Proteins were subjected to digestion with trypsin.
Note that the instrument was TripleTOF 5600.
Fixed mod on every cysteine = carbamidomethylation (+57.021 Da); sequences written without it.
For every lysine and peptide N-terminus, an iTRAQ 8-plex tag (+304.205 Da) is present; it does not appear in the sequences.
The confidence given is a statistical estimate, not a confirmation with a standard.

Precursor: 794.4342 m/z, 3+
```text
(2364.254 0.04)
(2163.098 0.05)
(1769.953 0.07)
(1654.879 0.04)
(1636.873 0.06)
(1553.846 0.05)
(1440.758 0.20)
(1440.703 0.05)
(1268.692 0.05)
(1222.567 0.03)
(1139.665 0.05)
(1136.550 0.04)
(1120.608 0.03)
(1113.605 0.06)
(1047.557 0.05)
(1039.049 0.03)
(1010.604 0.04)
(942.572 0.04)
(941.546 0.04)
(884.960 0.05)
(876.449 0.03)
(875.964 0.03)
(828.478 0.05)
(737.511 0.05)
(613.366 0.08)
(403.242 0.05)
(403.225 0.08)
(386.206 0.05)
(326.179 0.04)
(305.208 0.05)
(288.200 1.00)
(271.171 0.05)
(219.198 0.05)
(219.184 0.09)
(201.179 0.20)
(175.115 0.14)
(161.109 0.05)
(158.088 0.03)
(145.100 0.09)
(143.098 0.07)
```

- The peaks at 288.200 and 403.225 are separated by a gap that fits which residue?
  That is a gap of 115.025, so it matches asparagine (N) with deamidation (residue mass 115.027).

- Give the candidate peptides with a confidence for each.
  1. KGSEEEGDITNPIN(deam)LR: 0.99

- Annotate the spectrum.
  288.200  y_2+
386.206  y_3-NH3+
403.225  y_3+
613.366  y_5+
737.511  b_1+
875.964  b_11-H2O++
876.449  b_11-NH3++
884.960  b_11++
941.546  y_8+
1010.604  b_4+
1039.049  b_14-NH3++
1047.557  b_14++
1113.605  y_10+
1139.665  b_5+
1268.692  b_6+
1440.758  b_8+
1553.846  b_9+
1636.873  b_10-H2O+
1654.879  b_10+

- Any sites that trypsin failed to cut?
  1, C-terminal to K1.

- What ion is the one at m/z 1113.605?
  m/z 1113.605 is y_10+: the last 10 residues (GDITNPINLR), charge 1+.

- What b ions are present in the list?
  b1, b4, b5, b6, b8, b9, b10, b11 and b14.